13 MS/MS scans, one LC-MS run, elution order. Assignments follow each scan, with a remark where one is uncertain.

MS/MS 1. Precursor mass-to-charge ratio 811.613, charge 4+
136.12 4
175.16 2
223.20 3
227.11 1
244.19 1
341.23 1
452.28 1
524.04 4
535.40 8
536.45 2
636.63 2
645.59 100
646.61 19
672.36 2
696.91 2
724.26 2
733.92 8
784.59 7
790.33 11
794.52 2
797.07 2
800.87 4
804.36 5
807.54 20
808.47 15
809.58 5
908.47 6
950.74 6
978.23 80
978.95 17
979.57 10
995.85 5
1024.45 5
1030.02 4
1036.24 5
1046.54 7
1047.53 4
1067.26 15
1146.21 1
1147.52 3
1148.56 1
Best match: SYSR(me2)GGGDQGYGSGRYYDSRPGGYGYGYGR
Confidence in the match: less likely, 25%
Runners-up: SYSRGGGDQGYGSGR(me2)YYDSRPGGYGYGYGR (less likely, 10%); other (more likely than not, 65%)
Ion assignments (best match): immonium Y (136.12) | y1 (175.16) | a2 (223.20) | y4 (452.28) | y12++ (645.59) | y6 (672.36) | y19+++ (696.91) | b8-H2O (790.33) | prec-H2O++++ (807.54) | b18++ (978.23) | y10 (1046.54) | y10 iso1 (1047.53)

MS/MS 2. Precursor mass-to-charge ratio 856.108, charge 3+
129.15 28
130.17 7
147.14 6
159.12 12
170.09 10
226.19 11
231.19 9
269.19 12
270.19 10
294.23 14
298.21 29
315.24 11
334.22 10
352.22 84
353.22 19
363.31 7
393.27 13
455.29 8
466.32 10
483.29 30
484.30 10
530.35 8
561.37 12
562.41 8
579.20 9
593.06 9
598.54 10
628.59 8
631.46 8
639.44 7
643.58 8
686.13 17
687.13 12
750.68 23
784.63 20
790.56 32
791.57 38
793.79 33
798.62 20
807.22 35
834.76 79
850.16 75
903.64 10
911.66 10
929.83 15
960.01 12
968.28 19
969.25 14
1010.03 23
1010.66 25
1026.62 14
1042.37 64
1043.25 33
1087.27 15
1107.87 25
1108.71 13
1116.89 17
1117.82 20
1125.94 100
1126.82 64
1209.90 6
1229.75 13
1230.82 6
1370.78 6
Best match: DVHMPKHPELADKNVPNLHVM(ox)K picked at isotope +1
Confidence in the match: highly likely, 95%
Ion assignments: y1-H2O (129.15) | y1 (147.14) | y2 (294.23) | b3-H2O (334.22) | b3 (352.22) | b3 iso1 (353.22) | y3 (393.27) | a4 or y12-H2O+++ (455.29) | b4 (483.29) | b4 iso1 (484.30) | y4 (530.35) | b10++ (593.06) | y10++ (598.54) | b11++ (628.59) | y5 (643.58) | b12++ (686.13) | y20+++ (784.63) | b14++ or b21+++ (807.22) | prec-H2O+++ (850.16) | y16++ (929.83) | y18++ (1042.37) | b19++ (1087.27) | y19++ (1107.87) | b21++ (1209.90) | b12 (1370.78)

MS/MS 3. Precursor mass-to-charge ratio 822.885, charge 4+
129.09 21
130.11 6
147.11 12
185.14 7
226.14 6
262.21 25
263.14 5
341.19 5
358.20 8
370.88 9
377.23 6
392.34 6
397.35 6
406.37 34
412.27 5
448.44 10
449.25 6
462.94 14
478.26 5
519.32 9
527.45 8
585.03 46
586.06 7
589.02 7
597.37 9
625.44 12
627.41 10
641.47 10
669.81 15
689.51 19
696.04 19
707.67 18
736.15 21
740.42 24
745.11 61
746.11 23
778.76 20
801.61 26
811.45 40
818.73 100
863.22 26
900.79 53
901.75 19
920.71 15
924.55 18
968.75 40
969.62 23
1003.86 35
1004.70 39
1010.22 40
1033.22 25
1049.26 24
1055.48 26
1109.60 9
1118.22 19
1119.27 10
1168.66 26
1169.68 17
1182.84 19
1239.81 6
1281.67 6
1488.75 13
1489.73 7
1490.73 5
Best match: APRESAQAIEDLAGFKDPAAGHTEESMTDDK picked at isotope +1
Confidence in the match: almost certain, 99%
Protein match: Proliferation marker protein Ki-67 (MKI67, P46013) | Location: 2789-2819
Ion assignments: y1-H2O (129.09) | y1 (147.11) | y2 (262.21) | b7++ (370.88) | y3 (377.23) | b8++ (406.37) | b9++ (462.94) | y4 (478.26) | b10++ (527.45) | b11++ (585.03) | y11++ (625.44) | b12++ (641.47) | y19+++ (669.81) | y20+++ (707.67) | b7 (740.42) | b22+++ or y14++ (745.11) | b15++ or b23+++ (778.76) | b8 (811.45) | b17++ (900.79) | b9 (924.55) | y18++ (968.75) | y19++ (1003.86) | y9 (1055.48) | y21++ (1118.22) | b11 (1168.66) | b11 iso1 (1169.68) | y22++ (1182.84) | b12 (1281.67) | y14 (1488.75) | y14 iso1 (1489.73)

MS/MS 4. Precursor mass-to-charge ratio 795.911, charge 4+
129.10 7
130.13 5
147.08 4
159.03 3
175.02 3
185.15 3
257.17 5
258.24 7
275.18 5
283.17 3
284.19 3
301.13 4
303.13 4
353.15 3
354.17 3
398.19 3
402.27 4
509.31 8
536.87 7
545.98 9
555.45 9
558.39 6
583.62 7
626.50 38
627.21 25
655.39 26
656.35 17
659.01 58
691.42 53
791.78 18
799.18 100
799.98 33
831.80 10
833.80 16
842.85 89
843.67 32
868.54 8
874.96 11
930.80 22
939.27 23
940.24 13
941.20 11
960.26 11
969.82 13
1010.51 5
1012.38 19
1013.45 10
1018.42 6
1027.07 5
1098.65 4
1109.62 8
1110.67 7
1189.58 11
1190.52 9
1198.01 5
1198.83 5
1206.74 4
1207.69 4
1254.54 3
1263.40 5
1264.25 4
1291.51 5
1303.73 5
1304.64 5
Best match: VLMGRVPDRGGRPNEIEPPPPEMPPWQK picked at isotope +1
Confidence in the match: about even, 40%
Runners-up: VLMGRVPDRGGRPN(deam)EIEPPPPEMPPWQK (less likely, 25%); VLMGRVPDR(cit)GGRPNEIEPPPPEMPPWQK (less likely, 10%); VLMGRVPDRGGR(cit)PNEIEPPPPEMPPWQK (less likely, 5%); other (less likely, 20%)
Ion assignments (best match): y1-H2O (129.10) | y1 (147.08) | immonium W (159.03) | a2 (185.15) | y2-H2O (257.17) | y2 (275.18) | b15+++ (545.98) | y9++ (555.45) | y4 (558.39) | b17+++ (626.50) | y5 (655.39) | b18+++ (659.01) | b19+++ (691.42) | b22+++ (799.18) | b8 (868.54) | b24+++ or b16++ (874.96) | b17++ (939.27) | y8 (1012.38) | y8 iso1 (1013.45) | b19-H2O++ (1027.07) | y9 (1109.62) | y9 iso1 (1110.67) | y10-NH3 (1189.58) | y10-NH3 iso1 (1190.52) | y10 (1206.74) | b23++ (1263.40)

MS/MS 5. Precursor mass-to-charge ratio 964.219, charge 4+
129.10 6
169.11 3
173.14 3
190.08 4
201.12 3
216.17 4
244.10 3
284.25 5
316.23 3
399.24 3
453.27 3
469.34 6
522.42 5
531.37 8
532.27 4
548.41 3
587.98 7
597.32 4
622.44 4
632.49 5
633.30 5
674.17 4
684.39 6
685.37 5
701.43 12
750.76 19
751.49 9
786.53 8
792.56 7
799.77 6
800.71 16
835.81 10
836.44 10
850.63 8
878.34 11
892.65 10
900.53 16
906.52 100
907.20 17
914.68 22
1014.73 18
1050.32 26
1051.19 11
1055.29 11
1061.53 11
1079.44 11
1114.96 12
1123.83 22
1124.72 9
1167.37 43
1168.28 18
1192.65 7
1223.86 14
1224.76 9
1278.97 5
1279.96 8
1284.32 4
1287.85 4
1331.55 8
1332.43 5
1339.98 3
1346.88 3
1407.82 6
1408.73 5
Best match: KFQDLSEGSSISQLSFAEDISADEDDQILSQGKHK picked at isotope +1
Confidence in the match: almost certain, 98%
Protein match: Ribosomal RNA processing protein 1 homolog B (RRP1B, Q14684) | Location: 330-364
Ion assignments: y1-H2O (129.10) | y2 (284.25) | y7++ (399.24) | b8++ (453.27) | y4 (469.34) | y5 (597.32) | b5 (632.49) | y6 (684.39) | b6-H2O (701.43) | y14++ (792.56) | y15++ (835.81) | b16++ (878.34) | y16++ or y8-H2O (892.65) | y18++ (1014.73) | y19++ (1050.32) | b10-H2O (1061.53) | b10 (1079.44) | y20-H2O++ or y20-NH3++ (1114.96) | y20++ (1123.83) | y21++ (1167.37) | b11 (1192.65) | y22++ (1223.86) | y23++ (1287.85) | b13 (1407.82) | b13 iso1 (1408.73)

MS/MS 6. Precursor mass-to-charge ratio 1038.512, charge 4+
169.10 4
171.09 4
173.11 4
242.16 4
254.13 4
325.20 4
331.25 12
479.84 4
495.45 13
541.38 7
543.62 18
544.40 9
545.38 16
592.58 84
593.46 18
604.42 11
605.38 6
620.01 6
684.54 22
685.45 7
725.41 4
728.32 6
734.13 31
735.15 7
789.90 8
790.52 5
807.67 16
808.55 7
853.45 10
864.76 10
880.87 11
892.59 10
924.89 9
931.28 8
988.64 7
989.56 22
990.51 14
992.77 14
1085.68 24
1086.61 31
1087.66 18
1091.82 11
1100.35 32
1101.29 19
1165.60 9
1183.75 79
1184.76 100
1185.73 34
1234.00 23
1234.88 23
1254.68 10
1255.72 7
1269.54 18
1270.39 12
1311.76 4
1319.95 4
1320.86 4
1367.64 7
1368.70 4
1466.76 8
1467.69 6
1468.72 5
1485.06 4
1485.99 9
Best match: RQAFTPSSTMMEVFLQEKSPAVATSTAAPPPPSS(ph)PLPSK
Confidence in the match: more likely than not, 75%
Runners-up: RQAFTPSSTMMEVFLQEKSPAVATSTAAPPPPS(ph)SPLPSK (less likely, 15%)
Protein match: Ubiquitin-associated protein 2-like (UBAP2L, Q14157) | Location: 421-459
Ion assignments (best match): y3 (331.25) | y9++ (495.45) | y5 (541.38) | y11++ (592.58) | b5 (604.42) | b5 iso1 (605.38) | b11++ (620.01) | b12++ (684.54) | b13++ or b19+++ (734.13) | b21+++ (789.90) | b14++ (807.67) | y8 (892.59) | y10-H3PO4 (988.64) | y9 (989.56) | y9 iso1 (990.51) | b17++ (992.77) | y11-H3PO4 (1085.68) | y10 (1086.61) | y10 iso1 (1087.66) | b19++ (1100.35) | y11-H2O (1165.60) | y11 (1183.75) | b22++ (1234.00) | y12 (1254.68) | y12 iso1 (1255.72) | b23++ or y25++ (1269.54) | b24++ (1319.95) | b12 (1367.64) | b12 iso1 (1368.70) | b13 (1466.76) | b13 iso1 (1467.69) | b28++ (1485.06)

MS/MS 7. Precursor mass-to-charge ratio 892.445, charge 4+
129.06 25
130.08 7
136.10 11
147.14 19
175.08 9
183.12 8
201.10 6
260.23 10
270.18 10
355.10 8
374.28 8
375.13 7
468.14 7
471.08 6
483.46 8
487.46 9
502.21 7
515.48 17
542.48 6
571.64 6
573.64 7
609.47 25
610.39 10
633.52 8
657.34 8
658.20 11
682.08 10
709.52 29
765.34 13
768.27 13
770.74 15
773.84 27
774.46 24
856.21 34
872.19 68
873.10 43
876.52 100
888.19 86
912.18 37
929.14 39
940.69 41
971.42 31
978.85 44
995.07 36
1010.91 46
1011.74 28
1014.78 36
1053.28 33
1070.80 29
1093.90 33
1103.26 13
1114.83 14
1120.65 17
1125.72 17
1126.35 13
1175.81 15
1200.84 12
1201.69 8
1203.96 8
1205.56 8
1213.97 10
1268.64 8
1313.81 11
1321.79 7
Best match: SSLSEKGRQEDAEEYLGFILNGLHEEM(ox)LNLK picked at isotope +1
Confidence in the match: highly likely, 95%
Protein match: Ubiquitin carboxyl-terminal hydrolase 10 (USP10, Q14694) | Location: 513-543
Ion assignments: y1-H2O (129.06) | immonium Y (136.10) | y1 (147.14) | b2 (175.08) | y2 (260.23) | b3-H2O (270.18) | y3 (374.28) | y4 or b9++ (487.46) | y8++ (515.48) | b11++ (609.47) | y11++ (657.34) | b13++ (709.52) | y13++ (770.74) | b14++ (773.84) | y15++ (872.19) | b16++ (912.18) | y16++ (929.14) | b17++ (940.69) | y25+++ (978.85) | y17++ (1010.91) | b19++ (1070.80) | y28+++ (1093.90) | y11 (1313.81)

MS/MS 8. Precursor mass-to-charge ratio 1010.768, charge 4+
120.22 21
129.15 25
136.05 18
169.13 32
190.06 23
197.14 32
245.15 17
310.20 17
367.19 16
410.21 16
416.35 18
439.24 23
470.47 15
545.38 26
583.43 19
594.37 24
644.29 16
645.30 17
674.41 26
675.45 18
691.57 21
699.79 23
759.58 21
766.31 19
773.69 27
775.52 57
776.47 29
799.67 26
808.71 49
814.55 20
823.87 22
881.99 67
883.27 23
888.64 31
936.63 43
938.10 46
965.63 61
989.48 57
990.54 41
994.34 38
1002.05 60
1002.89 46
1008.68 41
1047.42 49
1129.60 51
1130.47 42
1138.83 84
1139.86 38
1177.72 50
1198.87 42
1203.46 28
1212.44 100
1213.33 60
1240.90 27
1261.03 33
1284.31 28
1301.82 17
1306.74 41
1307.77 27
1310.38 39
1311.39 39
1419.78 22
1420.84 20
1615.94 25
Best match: RIAELSEDDQKIFTDLQSEGFPVIETSTLTEEGVIK picked at isotope +2
Confidence in the match: almost certain, 98%
Protein match: GTP-binding protein 4 (GTPBP4, Q9BZE4) | Location: 295-330
Ion assignments: immonium F (120.22) | a1 or y1-H2O (129.15) | b2++ (136.05) | y4 (416.35) | b4 (470.47) | y5 (545.38) | b5 (583.43) | y6 (674.41) | b12++ (699.79) | b20+++ (759.58) | b13++ (773.69) | y7 (775.52) | y7 iso1 (776.47) | b7 (799.67) | b21+++ or y15++ (808.71) | b14++ (823.87) | y8 (888.64) | b16++ (938.10) | y9 (989.48) | y9 iso1 (990.54) | b17++ (1002.05) | b20-H2O++ or a10 (1129.60) | b20++ (1138.83) | y11 (1177.72) | b21++ (1212.44) | b22++ (1261.03) | y12 (1306.74) | y12 iso1 (1307.77) | b23++ (1310.38) | y13 (1419.78) | y13 iso1 (1420.84) | y15 (1615.94)

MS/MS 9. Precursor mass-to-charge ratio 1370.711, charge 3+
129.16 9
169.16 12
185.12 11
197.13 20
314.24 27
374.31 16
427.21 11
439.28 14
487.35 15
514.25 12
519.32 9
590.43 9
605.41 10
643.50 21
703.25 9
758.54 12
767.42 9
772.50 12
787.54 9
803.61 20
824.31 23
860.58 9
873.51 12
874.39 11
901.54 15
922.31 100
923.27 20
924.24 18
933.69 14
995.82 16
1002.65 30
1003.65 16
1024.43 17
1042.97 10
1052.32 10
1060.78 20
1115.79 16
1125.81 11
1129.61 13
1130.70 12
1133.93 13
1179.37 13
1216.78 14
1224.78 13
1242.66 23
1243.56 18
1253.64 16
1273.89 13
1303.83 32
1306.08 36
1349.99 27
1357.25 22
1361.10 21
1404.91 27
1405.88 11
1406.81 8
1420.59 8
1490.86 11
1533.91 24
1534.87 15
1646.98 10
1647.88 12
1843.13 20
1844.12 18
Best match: IAELSEDDQKIFTDLQSEGFPVIETSTLTEEGVIKVK picked at isotope +1
Confidence in the match: almost certain, 98%
Protein match: GTP-binding protein 4 (GTPBP4, Q9BZE4) | Location: 296-332
Ion assignments: y1-H2O (129.16) | b2 (185.12) | b3 (314.24) | y3 (374.31) | b4 (427.21) | y4 (487.35) | b5 (514.25) | y6 (643.50) | y13++ (703.25) | y14++ (767.42) | y7 (772.50) | b14++ (803.61) | y15++ (824.31) | b8 (873.51) | y8 (901.54) | y17++ (922.31) | y18++ (995.82) | y9 (1002.65) | y9 iso1 (1003.65) | y19++ (1024.43) | b19++ (1060.78) | y10 (1115.79) | b10 (1129.61) | y11 (1216.78) | b11 (1242.66) | b11 iso1 (1243.56) | y12 (1303.83) | y25++ (1361.10) | y13 (1404.91) | y13 iso1 (1405.88) | b13 or y27++ (1490.86) | y14 (1533.91) | y14 iso1 (1534.87) | y15 (1646.98) | y15 iso1 (1647.88) | y17 (1843.13) | y17 iso1 (1844.12)

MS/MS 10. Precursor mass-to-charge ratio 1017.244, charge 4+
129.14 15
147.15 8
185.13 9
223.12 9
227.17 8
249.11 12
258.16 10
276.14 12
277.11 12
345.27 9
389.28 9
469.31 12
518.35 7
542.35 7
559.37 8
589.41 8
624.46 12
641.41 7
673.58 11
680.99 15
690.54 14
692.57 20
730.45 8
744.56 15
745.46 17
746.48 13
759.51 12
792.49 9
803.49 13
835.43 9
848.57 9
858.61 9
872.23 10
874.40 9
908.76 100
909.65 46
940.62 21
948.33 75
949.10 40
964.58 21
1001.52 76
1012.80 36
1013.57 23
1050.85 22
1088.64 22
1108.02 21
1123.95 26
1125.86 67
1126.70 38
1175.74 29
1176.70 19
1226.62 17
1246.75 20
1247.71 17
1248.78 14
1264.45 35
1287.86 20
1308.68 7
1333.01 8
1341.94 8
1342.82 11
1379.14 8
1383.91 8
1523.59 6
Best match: M(ox)EPENKYLPELMAEKDSLDPSFTHAMQLLTAEIEK picked at isotope +1
Confidence in the match: highly likely, 85%
Runners-up: other (less likely, 15%)
Protein match: KH domain-containing, RNA-binding, signal transduction-associated protein 1 (KHDRBS1, Q07666) | Location: 97-131
Ion assignments: y1-H2O (129.14) | y1 (147.15) | y2 (276.14) | b2 (277.11) | y3 (389.28) | y4 (518.35) | y5 (589.41) | b11++ (680.99) | y6 (690.54) | y12++ (692.57) | b6 (745.46) | y21+++ (792.49) | y7 (803.49) | y22+++ (835.43) | y16++ (908.76) | b24+++ or y25+++ (940.62) | b25+++ (964.58) | prec-H2O++++ (1012.80) | b27+++ (1050.85) | b28+++ (1088.64) | y29+++ (1108.02) | y20++ (1123.95) | b19++ (1125.86) | y10 (1175.74) | y10 iso1 (1176.70) | b32+++ (1226.62) | y11 (1246.75) | y23++ (1287.86) | b23++ (1341.94) | b11-H2O (1342.82) | y12 (1383.91)

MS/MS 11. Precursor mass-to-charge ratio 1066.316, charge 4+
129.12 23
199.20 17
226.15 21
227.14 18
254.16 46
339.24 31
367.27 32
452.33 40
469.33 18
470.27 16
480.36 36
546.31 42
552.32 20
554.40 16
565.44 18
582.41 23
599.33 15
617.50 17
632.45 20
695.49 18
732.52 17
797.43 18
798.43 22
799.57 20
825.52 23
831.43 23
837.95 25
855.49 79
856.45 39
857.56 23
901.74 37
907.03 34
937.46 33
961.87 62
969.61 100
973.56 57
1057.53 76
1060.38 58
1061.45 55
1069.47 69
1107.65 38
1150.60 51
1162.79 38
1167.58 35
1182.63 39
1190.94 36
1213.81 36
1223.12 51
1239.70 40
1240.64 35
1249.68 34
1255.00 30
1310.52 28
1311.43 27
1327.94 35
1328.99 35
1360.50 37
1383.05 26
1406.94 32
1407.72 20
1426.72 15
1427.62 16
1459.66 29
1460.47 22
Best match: LLQNILDAGFQMPTPIQMQAIPVM(ox)LHGRELLASAPTGSGK picked at isotope +2
Confidence in the match: more likely than not, 70%
Runners-up: LLQNILDAGFQM(ox)PTPIQMQAIPVMLHGRELLASAPTGSGK picked at isotope +2 (less likely, 10%); LLQNILDAGFQMPTPIQM(ox)QAIPVMLHGRELLASAPTGSGK picked at isotope +2 (less likely, 5%); other (less likely, 15%)
Protein match: Probable ATP-dependent RNA helicase DDX52 (DDX52, Q9Y2R4) | Location: 176-215
Ion assignments (best match): y1-H2O (129.12) | a2 (199.20) | b4 (469.33) | y6 (546.31) | a5 (554.40) | b5 (582.41) | y7-H2O (599.33) | y7 (617.50) | b6 (695.49) | y16++ (797.43) | y26+++ (907.03) | b21++ or b31+++ (1162.79) | y23++ (1190.94) | b11 (1213.81) | y24++ (1255.00) | b26++ (1459.66)

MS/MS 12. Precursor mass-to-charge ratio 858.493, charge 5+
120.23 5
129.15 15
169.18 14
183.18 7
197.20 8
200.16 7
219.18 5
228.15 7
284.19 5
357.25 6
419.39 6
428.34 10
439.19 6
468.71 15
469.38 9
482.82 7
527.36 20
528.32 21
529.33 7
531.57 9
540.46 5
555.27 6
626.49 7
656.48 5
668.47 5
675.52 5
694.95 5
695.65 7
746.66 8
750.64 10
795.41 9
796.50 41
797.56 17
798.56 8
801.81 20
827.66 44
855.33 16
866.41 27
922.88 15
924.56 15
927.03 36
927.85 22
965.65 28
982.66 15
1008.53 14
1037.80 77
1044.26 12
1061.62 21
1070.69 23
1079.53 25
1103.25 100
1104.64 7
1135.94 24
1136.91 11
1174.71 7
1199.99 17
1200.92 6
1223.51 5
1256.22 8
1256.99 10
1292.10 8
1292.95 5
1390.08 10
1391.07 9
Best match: QVEVKEGLVPVSEDPVAIKIAELLENVTLIHKPVSLQPR picked at isotope +1
Confidence in the match: about even, 55%
Runners-up: QVEVKEGLVPVSEDPVAIKIAELLEN(deam)VTLIHKPVSLQPR (less likely, 30%); other (less likely, 15%)
Protein match: Ubiquitin carboxyl-terminal hydrolase 10 (USP10, Q14694) | Location: 377-415
Ion assignments (best match): a2 (200.16) | b2 (228.15) | a4 (428.34) | b4-NH3 (439.19) | y9++ or b10-H2O++ (531.57) | b10++ (540.46) | y12++ (694.95) | y7 (796.50) | y7 iso1 (797.56) | y14++ (801.81) | b8-NH3 or y15++ (866.41) | y16++ (922.88) | y8 (924.56) | y25+++ (927.03) | b9 (982.66) | y27+++ (1008.53) | y9 (1061.62) | b10 (1079.53) | y20++ or y31+++ (1135.94) | y10 (1174.71) | y21++ (1199.99) | y22++ (1256.22) | y25++ (1390.08)

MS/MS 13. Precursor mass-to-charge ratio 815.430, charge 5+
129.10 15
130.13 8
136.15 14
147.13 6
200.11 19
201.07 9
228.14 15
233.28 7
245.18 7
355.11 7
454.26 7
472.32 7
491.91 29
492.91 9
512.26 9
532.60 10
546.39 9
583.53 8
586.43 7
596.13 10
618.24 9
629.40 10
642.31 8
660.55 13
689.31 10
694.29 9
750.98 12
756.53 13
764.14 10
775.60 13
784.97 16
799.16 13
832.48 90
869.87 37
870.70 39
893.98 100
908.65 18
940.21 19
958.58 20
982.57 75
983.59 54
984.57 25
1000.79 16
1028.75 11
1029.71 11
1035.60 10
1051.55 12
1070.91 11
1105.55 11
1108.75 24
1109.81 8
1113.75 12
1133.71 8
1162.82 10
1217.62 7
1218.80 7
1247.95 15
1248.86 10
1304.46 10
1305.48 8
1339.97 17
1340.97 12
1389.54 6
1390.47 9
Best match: AALQELTRAHVESFNYAVHEGLGLAVQAIPPFEFAFK picked at isotope +2
Confidence in the match: highly likely, 90%
Protein match: DNA-directed RNA polymerase I subunit RPA2 (POLR1B, Q9H9Y6) | Location: 33-69
Ion assignments: y1-H2O (129.10) | immonium Y (136.15) | y1 (147.13) | a3 (228.14) | y8++ (491.91) | y4 (512.26) | b10++ (546.39) | b11++ (596.13) | b12++ (660.55) | b20+++ (756.53) | b21+++ (775.60) | b23+++ (832.48) | b24+++ (869.87) | y18-H2O++ (958.58) | y8 (982.57) | y8 iso1 (983.59) | b21++ (1162.82) | b23++ (1247.95) | b24++ (1304.46) | b25++ (1339.97)

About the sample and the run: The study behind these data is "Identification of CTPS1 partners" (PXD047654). Sampled organism(s): Homo sapiens. The study asks which proteins associate with the CTP synthetase CTPS1. GFP-tagged CTPS1 or GFP alone was stably expressed in CTPS1-knockout HEK293T cells and pulled down with anti-GFP beads for interactor identification by LC-MS/MS, with four independent samples per bait. The protease used was trypsin. The instrument in this experiment was Orbitrap Fusion; ions were fragmented by HCD. The fragment scans are low resolution (about ±0.5 m/z).